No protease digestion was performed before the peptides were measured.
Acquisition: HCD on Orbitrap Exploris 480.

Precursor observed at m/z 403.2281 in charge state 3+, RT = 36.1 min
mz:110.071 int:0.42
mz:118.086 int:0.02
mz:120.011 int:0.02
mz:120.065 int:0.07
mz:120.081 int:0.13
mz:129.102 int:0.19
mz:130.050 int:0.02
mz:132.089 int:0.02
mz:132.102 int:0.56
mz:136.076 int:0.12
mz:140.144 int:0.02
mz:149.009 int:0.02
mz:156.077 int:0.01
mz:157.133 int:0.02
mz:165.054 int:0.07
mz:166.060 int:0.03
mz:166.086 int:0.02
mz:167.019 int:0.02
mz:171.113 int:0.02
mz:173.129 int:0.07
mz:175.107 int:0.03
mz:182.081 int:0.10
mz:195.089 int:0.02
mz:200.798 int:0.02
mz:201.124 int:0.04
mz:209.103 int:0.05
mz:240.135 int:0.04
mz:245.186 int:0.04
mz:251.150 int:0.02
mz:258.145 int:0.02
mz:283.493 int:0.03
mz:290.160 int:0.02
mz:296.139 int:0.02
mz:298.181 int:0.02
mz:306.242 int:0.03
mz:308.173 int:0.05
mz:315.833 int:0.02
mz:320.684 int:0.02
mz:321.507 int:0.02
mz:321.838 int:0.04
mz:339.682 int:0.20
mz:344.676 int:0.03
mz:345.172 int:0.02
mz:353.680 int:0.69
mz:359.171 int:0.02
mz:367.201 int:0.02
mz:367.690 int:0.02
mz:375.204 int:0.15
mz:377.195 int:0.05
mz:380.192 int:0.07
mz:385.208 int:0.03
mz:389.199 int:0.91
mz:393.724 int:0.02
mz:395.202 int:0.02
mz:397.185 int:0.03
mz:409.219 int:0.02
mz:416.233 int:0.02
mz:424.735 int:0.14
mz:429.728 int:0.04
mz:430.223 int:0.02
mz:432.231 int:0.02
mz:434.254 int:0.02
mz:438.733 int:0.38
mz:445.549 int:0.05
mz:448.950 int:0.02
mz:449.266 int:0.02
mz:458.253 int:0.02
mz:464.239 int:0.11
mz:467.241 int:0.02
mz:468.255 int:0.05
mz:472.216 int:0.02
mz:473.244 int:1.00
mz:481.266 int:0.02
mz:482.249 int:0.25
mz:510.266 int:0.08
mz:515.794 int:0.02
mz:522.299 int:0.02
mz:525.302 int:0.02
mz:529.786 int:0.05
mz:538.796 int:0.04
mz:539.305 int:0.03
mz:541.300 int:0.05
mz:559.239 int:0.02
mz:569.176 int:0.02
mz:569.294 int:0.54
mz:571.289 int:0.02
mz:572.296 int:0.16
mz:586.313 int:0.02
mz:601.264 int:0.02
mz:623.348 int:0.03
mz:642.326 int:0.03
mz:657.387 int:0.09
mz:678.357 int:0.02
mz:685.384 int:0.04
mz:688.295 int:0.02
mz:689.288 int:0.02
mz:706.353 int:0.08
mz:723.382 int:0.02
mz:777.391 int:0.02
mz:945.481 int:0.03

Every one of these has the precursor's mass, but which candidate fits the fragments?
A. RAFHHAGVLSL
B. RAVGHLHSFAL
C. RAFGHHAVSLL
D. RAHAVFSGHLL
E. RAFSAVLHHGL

C. The b and y ions that match come to 5 for A, 2 for B, 11 for C, 5 for D and 2 for E.

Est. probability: 0.99
Peaks accounted for:
y1	132.102
y2	245.186
b4	432.231
b5	569.294
b6	706.353
b6++	353.680
b7	777.391
b7++	389.199
b8++	438.733
b9++	482.249
b10++	538.796
b6-H2O++	344.676
b7-H2O++	380.192
b8-H2O++	429.728
b8-NH3++	430.223
b9-H2O	945.481
b9-H2O++	473.244
b10-H2O++	529.786
a5	541.300
a6	678.357
int AV	171.113
int SL-CO	173.129
int GH	195.089
int SL	201.124
int HA	209.103
int AVS-H2O	240.135
int AVS	258.145
int HAV	308.173
int HAVS	395.202
imm. H	110.071
imm. F	120.081